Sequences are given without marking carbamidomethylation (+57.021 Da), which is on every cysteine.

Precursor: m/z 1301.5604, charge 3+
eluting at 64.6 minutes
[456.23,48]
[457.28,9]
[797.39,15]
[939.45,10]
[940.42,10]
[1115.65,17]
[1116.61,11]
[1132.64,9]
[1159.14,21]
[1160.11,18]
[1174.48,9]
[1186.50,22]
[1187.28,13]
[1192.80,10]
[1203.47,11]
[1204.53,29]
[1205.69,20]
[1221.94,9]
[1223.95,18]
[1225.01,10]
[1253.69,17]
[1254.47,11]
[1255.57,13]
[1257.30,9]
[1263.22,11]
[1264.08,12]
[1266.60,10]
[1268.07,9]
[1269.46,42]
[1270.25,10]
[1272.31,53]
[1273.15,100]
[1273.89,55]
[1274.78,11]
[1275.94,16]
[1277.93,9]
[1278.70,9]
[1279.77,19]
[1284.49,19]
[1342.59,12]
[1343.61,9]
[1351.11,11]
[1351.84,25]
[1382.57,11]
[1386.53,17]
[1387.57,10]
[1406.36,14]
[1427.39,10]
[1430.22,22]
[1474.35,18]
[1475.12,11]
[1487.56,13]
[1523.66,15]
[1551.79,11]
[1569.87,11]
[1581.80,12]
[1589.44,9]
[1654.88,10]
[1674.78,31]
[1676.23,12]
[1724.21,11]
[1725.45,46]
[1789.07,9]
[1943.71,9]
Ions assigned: 456.23 y(4) | 797.39 y(7) | 1132.64 y(10) | 1487.56 y(13) | 1115.65 y(19)^2 | 1223.95 y(21)^2 | 1272.31 y(22)^2 | 1351.11 y(24)^2 | 1430.22 y(26)^2 | 1192.80 y(32)^3 | 1273.89 b(12) | 1257.30 b(23)^2 | 1266.60 y(23)-98^2 | 939.45 b(8)-18 | 940.42 b(8)-17 | 1255.57 b(12)-18 | 1159.14 y(20)^2 or y(31)^3 | 1174.48 y(21)-98^2 or a(11) | 1386.53 y(25)^2 or b(25)^2 | 1724.21 b(31)^2 or b(32)-98^2 | 457.28 y(4) iso1 | 1274.78 b(12) iso1
Top candidate: VVETQWDVSSAASPESPEECARPEEPAS[+79.9663]PEDPPSR
Match probability: 0.90
Modifications: phosphorylation on S28
Molecular formula: C160H245N44O66PS
Theoretical neutral mass: 3901.6626 Da
Error: -0.8 ppm
Matched intensity: 36%
Cleavages seen: 12 of 34
From protein: Kelch repeat and BTB domain-containing protein 11 (Kbtbd11, Q8BNW9)
Species: Mus musculus
Stretches of unproven order: V1-E3, T4-S9, S10-A11, E15-S16, P17-R22, P26-S28, P29-D31, P32-R35

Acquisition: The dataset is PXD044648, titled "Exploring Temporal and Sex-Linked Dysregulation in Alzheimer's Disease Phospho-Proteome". organism=Mus musculus. Experimental condition: material: hippocampus; time: 9 months of age; extract: TiO2-enriched phosphopeptides. The peptides result from digestion with trypsin. MS2 spectra: CID, acquired on LTQ Orbitrap Elite. Fragment m/z values are accurate only to about 0.5.